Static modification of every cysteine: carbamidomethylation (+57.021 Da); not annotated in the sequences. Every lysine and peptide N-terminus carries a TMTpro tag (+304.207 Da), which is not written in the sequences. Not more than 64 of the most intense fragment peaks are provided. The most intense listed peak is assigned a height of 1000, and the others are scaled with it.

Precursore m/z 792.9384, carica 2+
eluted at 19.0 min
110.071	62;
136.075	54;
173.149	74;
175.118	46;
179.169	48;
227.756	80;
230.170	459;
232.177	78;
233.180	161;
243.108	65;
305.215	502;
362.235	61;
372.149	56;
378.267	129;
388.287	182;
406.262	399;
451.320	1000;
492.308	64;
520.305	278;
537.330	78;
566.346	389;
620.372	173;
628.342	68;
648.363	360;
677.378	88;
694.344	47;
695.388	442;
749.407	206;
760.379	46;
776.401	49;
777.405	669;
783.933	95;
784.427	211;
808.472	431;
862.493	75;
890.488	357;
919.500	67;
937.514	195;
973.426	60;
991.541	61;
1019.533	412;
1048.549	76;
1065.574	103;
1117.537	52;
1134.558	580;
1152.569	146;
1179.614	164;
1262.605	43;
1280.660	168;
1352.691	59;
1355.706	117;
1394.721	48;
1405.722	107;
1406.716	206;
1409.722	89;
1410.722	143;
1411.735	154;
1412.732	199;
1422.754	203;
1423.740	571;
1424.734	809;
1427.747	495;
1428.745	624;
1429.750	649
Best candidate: TNQELEDK
ID confidence: 99%
Calculated mass: 1583.8652 Da; Precursor mass error: -1.9 ppm; Share of listed intensity explained: 55%; Bond coverage: 7 of 7; Organism: Homo sapiens; Residues whose order the peaks leave open: none
Peak identities: 451.32 [y1]; 777.41 [b4]; 1134.56 [b7]; 305.22 [tag ion]; 695.39 [y3]; 808.47 [y4]; 1019.53 [b6]; 406.26 [b1]; 566.35 [y2]; 648.36 [b3]; 890.49 [b5]; 520.31 [b2]; 784.43 [p-NH3²⁺]; 749.41 [a4]; 937.51 [y5]; 620.37 [a3]; 1179.61 [y7]; 378.27 [a1]; 1065.57 [y6]; 783.93 [p-H2O²⁺]; 677.38 [y3-H2O]; 1048.55 [y6-NH3]; 862.49 [a5]; 919.50 [y5-H2O]; 243.11 [internal-NQ]; 492.31 [a2]; 991.54 [a6]; 372.15 [internal-NQE]; 1117.54 [b7-NH3]; 760.38 [b4-NH3]

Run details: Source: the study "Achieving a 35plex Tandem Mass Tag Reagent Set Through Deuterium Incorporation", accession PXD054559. The sample derives from Homo sapiens. Digestion of the proteins employed trypsin. The fragments were produced by HCD.